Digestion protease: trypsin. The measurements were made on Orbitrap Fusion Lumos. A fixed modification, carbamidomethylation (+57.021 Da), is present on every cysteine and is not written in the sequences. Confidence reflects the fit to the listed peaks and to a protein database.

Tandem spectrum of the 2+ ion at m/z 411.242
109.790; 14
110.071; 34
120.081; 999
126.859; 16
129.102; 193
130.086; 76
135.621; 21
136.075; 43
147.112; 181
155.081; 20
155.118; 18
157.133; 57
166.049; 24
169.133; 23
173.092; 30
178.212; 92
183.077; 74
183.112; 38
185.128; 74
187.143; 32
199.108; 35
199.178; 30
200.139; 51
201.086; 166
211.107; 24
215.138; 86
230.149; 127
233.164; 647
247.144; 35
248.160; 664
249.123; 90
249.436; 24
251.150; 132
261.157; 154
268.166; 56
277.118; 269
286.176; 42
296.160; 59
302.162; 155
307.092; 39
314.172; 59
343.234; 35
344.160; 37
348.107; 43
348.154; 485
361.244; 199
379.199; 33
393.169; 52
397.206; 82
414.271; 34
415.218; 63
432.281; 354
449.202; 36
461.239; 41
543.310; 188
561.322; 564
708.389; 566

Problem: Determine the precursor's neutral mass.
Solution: 820.469 Da, which is the difference m/z − 1.00728 multiplied by 2.

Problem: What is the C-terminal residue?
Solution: That is lysine (K).

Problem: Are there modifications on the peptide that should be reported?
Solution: None to report.

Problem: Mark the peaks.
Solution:
m/z 147.11: y1+ +K
m/z 248.16: y2+ +T
m/z 361.24: y3+ +L
m/z 432.28: y4+ +A
m/z 561.32: y5+ +E
m/z 708.39: y6+ +F
m/z 261.16: b2+ +LF
m/z 461.24: b4+ +EA
m/z 129.10: y1-H2O+
m/z 130.09: y1-NH3+
m/z 230.15: y2-H2O+
m/z 343.23: y3-H2O+
m/z 414.27: y4-H2O+
m/z 543.31: y5-H2O+
m/z 233.16: a2+
m/z 157.13: internal AL-CO
m/z 173.09: internal EA-CO
m/z 183.08: internal EA-H2O
m/z 185.13: internal AL
m/z 187.14: internal LT-CO
m/z 201.09: internal EA
m/z 215.14: internal LT
m/z 249.12: internal FE-CO
m/z 268.17: internal ALT-H2O
m/z 277.12: internal FE
m/z 286.18: internal ALT
m/z 296.16: internal EAL-H2O
m/z 314.17: internal EAL
m/z 348.15: internal FEA
m/z 415.22: internal EALT
m/z 120.08: immonium F

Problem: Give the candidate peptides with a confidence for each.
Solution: LFEALTK
Confidence: almost certain
Other contenders: nothing close

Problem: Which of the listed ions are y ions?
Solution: y1, y2, y3, y4, y5 and y6.

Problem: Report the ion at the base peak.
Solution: m/z 120.081 is identified as immonium F, representing the immonium ion of phenylalanine.